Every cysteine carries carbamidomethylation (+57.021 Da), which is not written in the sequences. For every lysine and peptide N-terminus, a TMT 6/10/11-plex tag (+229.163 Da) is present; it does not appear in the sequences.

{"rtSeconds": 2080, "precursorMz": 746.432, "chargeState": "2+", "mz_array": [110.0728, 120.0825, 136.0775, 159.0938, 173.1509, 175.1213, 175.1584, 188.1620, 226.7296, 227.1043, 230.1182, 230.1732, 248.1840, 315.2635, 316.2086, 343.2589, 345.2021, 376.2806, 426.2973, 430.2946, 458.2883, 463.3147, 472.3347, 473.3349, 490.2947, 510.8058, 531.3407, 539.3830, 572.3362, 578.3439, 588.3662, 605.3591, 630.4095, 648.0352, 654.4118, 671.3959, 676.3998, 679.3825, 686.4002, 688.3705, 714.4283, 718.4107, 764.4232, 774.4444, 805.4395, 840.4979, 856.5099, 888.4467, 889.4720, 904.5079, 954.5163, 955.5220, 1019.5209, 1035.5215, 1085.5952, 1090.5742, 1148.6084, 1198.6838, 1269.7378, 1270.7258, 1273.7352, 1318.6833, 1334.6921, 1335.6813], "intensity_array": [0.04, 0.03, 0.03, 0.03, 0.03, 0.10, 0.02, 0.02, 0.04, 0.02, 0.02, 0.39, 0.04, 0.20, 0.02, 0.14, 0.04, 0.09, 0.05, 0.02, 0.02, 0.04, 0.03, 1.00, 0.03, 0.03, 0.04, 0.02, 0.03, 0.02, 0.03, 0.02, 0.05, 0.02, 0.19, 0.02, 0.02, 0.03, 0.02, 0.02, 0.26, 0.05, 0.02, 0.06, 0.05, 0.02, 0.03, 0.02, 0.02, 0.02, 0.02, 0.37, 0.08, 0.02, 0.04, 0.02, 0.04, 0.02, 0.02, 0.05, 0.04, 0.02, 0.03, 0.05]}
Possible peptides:
1. IM(ox)LDWDPK	high
Mods: oxidation on M2; Calculated monoisotopic mass: 1490.8209 Da; Bonds covered: 7 of 7; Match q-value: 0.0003; Precursor neutral mass: 1490.849 Da
What each peak is: 159.0938 is W immonium; 230.1732 is tag ion; 315.2635 is a1; 343.2589 is b1; 376.2806 is y1; 426.2973 is b2-CH4SO; 473.3349 is y2; 490.2947 is b2; 539.3830 is b3-CH4SO; 588.3662 is y3; 654.4118 is b4-CH4SO; 714.4283 is precursor-CH4SO^2+; 718.4107 is b4; 774.4444 is y4; 840.4979 is b5-CH4SO; 889.4720 is y5; 955.5220 is b6-CH4SO; 1019.5209 is b6; 1085.5952 is y7-CH4SO

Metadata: Organism(s): Arabidopsis thaliana. Sample details: material: whole seedlings. The protease used was trypsin. Data were collected with HCD fragmentation on Q Exactive.